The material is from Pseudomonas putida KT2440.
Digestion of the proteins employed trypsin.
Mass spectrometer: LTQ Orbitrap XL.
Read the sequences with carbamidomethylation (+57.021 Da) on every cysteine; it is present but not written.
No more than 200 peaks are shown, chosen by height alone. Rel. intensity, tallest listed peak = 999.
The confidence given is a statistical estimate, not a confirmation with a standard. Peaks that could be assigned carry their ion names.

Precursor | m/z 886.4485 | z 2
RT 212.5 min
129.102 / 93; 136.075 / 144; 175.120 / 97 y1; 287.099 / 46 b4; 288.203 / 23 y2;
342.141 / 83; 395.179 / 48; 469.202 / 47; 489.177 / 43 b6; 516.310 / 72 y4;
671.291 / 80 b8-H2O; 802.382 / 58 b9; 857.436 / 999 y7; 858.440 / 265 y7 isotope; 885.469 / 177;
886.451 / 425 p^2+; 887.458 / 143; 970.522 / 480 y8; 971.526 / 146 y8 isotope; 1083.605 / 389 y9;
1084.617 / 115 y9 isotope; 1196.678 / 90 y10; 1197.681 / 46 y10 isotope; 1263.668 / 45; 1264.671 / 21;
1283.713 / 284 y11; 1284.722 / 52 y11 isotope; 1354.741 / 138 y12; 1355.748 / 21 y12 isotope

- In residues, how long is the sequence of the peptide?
  Peptide length = 17 residues.

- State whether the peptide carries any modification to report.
  No.

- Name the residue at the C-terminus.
  Arginine, symbol R.

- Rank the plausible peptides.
  - DGGGMASLLLPEDVEIR 99%

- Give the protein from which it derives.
  Phosphoheptose isomerase (gmhA, A5W8R3), residues 148 to 164.

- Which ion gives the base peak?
  m/z 857.436: y7, the last 7 residues (PEDVEIR), charge 1+.

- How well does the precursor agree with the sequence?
  Taking 886.4484 as the calculated m/z, the error equals +0.1 ppm.